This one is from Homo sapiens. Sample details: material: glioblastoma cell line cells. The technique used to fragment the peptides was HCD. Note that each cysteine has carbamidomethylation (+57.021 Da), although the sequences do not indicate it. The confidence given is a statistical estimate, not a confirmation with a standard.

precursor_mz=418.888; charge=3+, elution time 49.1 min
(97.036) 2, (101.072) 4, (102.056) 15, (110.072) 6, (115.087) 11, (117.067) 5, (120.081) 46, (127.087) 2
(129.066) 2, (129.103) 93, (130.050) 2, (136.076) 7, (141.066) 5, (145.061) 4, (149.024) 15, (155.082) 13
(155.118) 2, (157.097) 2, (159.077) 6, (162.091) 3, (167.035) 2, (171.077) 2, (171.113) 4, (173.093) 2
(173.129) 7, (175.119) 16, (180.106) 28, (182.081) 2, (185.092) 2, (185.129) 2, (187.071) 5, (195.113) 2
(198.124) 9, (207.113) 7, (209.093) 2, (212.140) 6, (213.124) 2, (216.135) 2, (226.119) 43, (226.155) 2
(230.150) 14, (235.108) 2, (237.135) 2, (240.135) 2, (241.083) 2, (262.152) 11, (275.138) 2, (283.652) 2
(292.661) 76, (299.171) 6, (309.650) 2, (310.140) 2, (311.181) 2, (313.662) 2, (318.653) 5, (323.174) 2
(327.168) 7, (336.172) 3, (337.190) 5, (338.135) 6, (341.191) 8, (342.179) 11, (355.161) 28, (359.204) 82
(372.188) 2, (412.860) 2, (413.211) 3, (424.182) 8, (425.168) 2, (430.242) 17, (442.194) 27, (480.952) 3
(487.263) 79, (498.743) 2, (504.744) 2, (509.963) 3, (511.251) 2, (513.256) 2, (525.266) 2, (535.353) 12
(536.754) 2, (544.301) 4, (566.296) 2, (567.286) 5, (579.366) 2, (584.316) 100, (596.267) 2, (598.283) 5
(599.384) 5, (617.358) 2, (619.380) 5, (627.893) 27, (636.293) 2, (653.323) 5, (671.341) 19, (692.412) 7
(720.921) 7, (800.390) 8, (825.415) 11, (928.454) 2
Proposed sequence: TKPQESPGAPSR (0.98)
Elemental formula: C52H87N17O19
Monoisotopic mass: 1253.6364 Da
Protein's organism: Homo sapiens
Fragment annotation: [(584.316, "y6"), (359.204, "y3"), (487.263, "y5"), (292.661, "y6 2+"), (226.119, "int PQ"), (180.106, "y3 2+"), (355.161, "int PQE"), (442.194, "int PQES"), (671.341, "b6"), (430.242, "y4"), (175.119, "y1"), (102.056, "imm. E"), (230.150, "b2"), (155.082, "int PG"), (342.179, "y3-NH3"), (825.415, "b8"), (262.152, "y2"), (198.124, "int PQ-CO"), (800.390, "y8"), (341.191, "y3-H2O"), (207.113, "y4-NH3 2+"), (327.168, "b6-H2O 2+"), (212.140, "b2-H2O"), (653.323, "b6-H2O"), (101.072, "imm. Q"), (336.172, "b6 2+"), (413.211, "b8 2+"), (127.087, "int PG-CO"), (513.256, "y10 2+"), (226.155, "int KP"), (157.097, "int SP-CO"), (928.454, "y9"), (504.744, "y10-NH3 2+"), (129.066, "int GA"), (596.267, "int PQESPG"), (566.296, "b5-H2O"), (185.092, "int SP"), (323.174, "int PGAP"), (283.652, "b5-H2O 2+"), (213.124, "b2-NH3")]